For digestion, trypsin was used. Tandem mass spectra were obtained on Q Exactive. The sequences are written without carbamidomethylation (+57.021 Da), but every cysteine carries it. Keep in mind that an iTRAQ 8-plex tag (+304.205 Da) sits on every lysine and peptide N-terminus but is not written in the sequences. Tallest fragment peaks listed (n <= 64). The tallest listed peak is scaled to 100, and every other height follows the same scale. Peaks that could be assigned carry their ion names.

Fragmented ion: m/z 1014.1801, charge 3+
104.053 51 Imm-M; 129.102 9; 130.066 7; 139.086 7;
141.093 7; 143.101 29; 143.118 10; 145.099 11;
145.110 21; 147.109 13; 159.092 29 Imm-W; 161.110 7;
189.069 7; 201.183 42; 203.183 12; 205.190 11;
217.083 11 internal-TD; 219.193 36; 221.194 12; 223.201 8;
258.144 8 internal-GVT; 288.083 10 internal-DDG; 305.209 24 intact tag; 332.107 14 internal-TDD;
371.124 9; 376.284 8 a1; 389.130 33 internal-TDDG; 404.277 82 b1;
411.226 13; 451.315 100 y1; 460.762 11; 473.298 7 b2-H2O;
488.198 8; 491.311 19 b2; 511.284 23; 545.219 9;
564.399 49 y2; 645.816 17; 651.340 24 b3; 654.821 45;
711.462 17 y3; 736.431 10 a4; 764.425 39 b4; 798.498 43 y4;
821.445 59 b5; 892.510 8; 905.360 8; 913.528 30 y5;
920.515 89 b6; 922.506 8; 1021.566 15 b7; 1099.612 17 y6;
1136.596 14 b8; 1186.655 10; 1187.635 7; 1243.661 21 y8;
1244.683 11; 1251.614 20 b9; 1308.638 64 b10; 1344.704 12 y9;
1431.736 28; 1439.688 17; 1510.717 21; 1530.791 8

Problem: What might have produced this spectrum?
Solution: VSCLGVTDDGM(ox)AVATGSWDSFLK
Match confidence: 0.98

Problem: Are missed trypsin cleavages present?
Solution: None were missed.

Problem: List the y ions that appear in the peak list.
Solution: y1, y2, y3, y4, y5, y6, y8 and y9.

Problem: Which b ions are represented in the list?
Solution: b1, b2, b3, b4, b5, b6, b7, b8, b9 and b10.